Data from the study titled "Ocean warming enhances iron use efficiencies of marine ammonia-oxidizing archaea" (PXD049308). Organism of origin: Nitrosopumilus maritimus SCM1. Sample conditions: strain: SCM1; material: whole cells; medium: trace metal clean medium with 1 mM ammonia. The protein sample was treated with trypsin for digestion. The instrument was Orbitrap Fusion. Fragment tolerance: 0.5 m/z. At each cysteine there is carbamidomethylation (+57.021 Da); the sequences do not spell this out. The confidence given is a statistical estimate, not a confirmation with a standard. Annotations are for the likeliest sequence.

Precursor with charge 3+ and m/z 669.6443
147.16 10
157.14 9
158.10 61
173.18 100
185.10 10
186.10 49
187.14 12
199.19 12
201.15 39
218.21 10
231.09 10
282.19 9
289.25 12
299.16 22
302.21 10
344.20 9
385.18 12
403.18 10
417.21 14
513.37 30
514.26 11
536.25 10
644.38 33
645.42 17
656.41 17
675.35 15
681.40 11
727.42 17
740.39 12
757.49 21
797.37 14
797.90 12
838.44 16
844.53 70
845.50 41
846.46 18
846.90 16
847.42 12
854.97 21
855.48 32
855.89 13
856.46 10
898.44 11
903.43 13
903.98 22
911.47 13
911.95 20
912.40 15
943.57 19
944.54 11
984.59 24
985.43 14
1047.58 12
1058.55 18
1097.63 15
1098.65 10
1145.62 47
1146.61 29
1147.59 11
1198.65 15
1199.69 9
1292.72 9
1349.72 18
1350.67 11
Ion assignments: y1 +K 147.16, y2 +A 218.21, y3 +A 289.25, y5 +SH 513.37, y6 +M 644.38, y7 +I 757.49, y8 +S 844.53, y9 +V 943.57, y10 +D 1058.55, y11 +S 1145.62, y12 +F 1292.72, y13 +G 1349.72, y13^2 675.35, y15^2 +DE 797.37, y16^2 +D 854.97, y17^2 +L 911.47, b2 +NA 186.10, b3 +L 299.16, y2-NH3 201.15, b3-NH3 282.19, a2 158.10, y5 M+1 514.26, y6 M+1 645.42, y8 M+1 845.50, y9 M+1 944.54, y11 M+1 1146.61, y13 M+1 1350.67
Candidates:
#1 NALDDEGFSDVSIMSHAAK: 99%
Modified residues: none; Elemental formula: C84H131N23O32S; Mass error: +3.0 ppm; Intensity explained: 53%; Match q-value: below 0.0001; Precursor neutral mass: 2005.911 Da